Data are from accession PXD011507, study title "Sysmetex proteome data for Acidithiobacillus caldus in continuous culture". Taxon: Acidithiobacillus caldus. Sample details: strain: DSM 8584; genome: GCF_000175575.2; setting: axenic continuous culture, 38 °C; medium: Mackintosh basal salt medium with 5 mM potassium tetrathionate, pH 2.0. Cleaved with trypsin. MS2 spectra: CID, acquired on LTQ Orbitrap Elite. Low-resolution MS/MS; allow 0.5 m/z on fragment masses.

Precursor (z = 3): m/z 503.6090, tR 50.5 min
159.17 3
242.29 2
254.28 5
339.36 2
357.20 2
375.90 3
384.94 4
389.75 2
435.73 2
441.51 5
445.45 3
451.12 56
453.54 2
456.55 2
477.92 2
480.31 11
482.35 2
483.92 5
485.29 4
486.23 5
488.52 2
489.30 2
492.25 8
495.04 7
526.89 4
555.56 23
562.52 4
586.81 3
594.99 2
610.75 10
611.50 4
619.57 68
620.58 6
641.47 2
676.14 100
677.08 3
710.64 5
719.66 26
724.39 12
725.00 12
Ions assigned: 384.94 -> y6^2 | 555.56 -> y9^2 +DLI | 619.57 -> y10^2 +Q | 676.14 -> y11^2 +I | 451.12 -> y11^3 | 719.66 -> y12^2 +S | 480.31 -> y12^3 | 159.17 -> b2 +AS | 724.39 -> b7-17 | 610.75 -> y10-18^2 or y10-17^2
Match: ASIQDLIQEQVHK (secure, 98%)
Modifications: none
Molecular formula: C65H109N19O22
Error: +3.8 ppm
Explained intensity: 74%
Backbone bonds with an ion: 5 of 12
From protein: Glutaredoxin (BAE27_07800, A0A1E7YSS8)
Neutral mass: 1507.805 Da